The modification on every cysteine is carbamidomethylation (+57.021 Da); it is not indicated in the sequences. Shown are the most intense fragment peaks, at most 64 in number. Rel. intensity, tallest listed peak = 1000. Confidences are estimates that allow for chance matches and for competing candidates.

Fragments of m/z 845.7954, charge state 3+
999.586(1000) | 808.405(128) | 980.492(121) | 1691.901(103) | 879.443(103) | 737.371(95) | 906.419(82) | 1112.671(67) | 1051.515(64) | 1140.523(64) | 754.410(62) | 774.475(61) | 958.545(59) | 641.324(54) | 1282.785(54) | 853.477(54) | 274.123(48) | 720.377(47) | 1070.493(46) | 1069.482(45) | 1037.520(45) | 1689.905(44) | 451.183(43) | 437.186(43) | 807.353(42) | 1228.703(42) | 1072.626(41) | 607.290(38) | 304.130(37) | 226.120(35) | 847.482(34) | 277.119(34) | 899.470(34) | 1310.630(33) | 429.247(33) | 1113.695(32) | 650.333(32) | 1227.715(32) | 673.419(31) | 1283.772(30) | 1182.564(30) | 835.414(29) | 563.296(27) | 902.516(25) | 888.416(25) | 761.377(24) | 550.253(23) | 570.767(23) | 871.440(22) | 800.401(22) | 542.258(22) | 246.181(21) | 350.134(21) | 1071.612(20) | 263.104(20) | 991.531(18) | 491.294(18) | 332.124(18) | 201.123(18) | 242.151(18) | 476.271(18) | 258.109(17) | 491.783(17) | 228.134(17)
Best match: SSFEVDAAVYAIGIIPQTSQVLVK
Match confidence: very high
Modified residues: none | Theoretical neutral mass: 2534.3632 Da | Matched intensity: 54% | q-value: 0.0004 | Taxon: Danio rerio | Neutral mass: 2534.364 Da | Stretches of unproven order: S1-E4, D6-A8, S19-L22, V23-K24
Annotated peaks:
ion	m/z
y_2	246.181
y_6	673.419
y_7	774.475
y_8	902.516
y_9	999.586
y_10	1112.671
y_12	1282.785
b_4	451.183
b_5	550.253
b_8	807.353
b_9	906.419
b_10	1069.482
b_11	1140.523
b_13	1310.630
y_9-H2O 2+	491.294
y_9-NH3 2+	491.783
b_3-H2O	304.130
b_9-H2O	888.416
internal PQ	226.120
internal QV	228.134
internal AAV	242.151
internal DAA	258.109
internal FE	277.119
internal PQTSQ	542.258
internal PQTSQV	641.324
b_10 isotope	1070.493

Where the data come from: Sample origin: Danio rerio. Sample conditions: material: regenerating mandible tissue. Peptides were produced with trypsin as the protease. The spectra were recorded on Q Exactive HF. Where isotope peaks gave a fragment's charge, it was converted to its singly charged m/z.